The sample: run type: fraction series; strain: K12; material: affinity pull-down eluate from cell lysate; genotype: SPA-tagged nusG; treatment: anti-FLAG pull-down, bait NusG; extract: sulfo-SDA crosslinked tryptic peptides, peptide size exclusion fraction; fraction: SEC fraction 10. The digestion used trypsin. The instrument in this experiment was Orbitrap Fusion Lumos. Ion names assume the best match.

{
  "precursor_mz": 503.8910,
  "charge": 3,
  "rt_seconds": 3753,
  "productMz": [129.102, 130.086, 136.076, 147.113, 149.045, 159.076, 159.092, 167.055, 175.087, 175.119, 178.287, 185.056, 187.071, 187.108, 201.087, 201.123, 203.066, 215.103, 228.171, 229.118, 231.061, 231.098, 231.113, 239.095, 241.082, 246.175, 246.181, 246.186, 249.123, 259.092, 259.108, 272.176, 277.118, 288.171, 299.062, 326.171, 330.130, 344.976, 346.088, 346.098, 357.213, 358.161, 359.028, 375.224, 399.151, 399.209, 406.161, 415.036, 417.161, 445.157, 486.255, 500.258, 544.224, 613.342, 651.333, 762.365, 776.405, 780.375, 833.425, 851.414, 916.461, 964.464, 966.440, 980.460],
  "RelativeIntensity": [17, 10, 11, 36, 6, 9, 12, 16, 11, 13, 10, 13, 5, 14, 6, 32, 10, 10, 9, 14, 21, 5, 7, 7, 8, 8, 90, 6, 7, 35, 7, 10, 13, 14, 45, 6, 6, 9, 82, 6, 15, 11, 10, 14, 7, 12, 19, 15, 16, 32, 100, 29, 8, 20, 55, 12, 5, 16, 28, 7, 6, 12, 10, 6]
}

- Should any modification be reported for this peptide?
  No reportable modification.

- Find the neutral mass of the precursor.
  1508.651 Da, which is the difference m/z − 1.00728 multiplied by 3.

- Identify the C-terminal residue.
  Lysine [K].

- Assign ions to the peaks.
  y1 +K = 147.113; y2 +V = 246.181; y3 +E = 375.224; y5 +FE = 651.333; y5++ = 326.171; y6 +E = 780.375; y7 +A = 851.414; y8 +D = 966.440; b2 +DD = 231.061; b3 +D = 346.088; b4 +V = 445.157; b5 +V = 544.224; y1-H2O = 129.102; y1-NH3 = 130.086; y2-H2O = 228.171; y3-H2O = 357.213; y4-H2O = 486.255; y6-H2O = 762.365; a2 = 203.066; a4 = 417.161; int. DA-CO = 159.076; int. DA = 187.071; int. DV-CO = 187.108; int. AE = 201.087; int. EV-CO = 201.123; int. DV = 215.103; int. EV = 229.118; int. EE-CO = 231.098; int. EE-H2O = 241.082; int. EF-CO = 249.123; int. EE = 259.092; int. EF-H2O = 259.108; int. EF = 277.118; int. DDV = 330.130; int. EEV = 358.161; int. EFE = 406.161

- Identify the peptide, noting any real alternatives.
    DDDVVDAEFEEVK (confidence 0.99)